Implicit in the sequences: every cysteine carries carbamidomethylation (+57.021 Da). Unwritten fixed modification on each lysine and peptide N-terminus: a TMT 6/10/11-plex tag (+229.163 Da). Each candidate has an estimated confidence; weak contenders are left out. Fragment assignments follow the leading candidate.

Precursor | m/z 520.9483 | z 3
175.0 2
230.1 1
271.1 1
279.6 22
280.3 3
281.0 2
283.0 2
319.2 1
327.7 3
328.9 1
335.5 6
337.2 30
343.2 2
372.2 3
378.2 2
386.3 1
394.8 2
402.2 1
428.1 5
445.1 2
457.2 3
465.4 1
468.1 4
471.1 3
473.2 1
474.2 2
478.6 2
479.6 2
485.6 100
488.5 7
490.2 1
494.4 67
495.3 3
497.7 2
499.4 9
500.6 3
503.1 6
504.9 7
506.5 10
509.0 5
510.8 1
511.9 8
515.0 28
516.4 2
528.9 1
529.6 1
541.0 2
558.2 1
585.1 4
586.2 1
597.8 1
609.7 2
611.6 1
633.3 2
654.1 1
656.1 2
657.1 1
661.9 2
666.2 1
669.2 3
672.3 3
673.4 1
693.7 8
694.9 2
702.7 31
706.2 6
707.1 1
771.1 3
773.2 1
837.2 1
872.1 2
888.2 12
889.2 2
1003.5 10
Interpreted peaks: {"279.6": "y4²⁺", "337.2": "y5²⁺ +D", "488.5": "y8²⁺ +STD", "609.7": "y10²⁺ +NQ", "457.2": "b2 +LN", "585.1": "b3 +Q", "672.3": "b4 +S", "888.2": "b6 +TD", "1003.5": "b7 +D", "693.7": "b10²⁺ +INR", "428.1": "y3-NH3", "515.0": "precursor-H2O³⁺", "586.2": "b3 iso1"}
Peptide: LNQSTDDINRR (confident, 99%)
Mods: only the fixed ones | Chemical formula: C60[13C]4H110N21[15N]O23 | Theoretical neutral mass: 1559.8219 Da | Bonds covered: 7 of 10 | Neutral mass: 1559.823 Da | Residues whose order the peaks leave open: T5-D6, I8-R10

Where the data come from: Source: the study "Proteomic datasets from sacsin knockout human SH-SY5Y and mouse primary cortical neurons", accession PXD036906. The sample comes from Mus musculus. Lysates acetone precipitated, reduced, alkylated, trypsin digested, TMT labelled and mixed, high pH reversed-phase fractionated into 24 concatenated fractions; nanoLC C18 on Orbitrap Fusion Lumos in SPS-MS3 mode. Protein digestion was performed with trypsin. Fragmentation | CID. Fragments were measured at unit resolution, so match them within 0.5 m/z.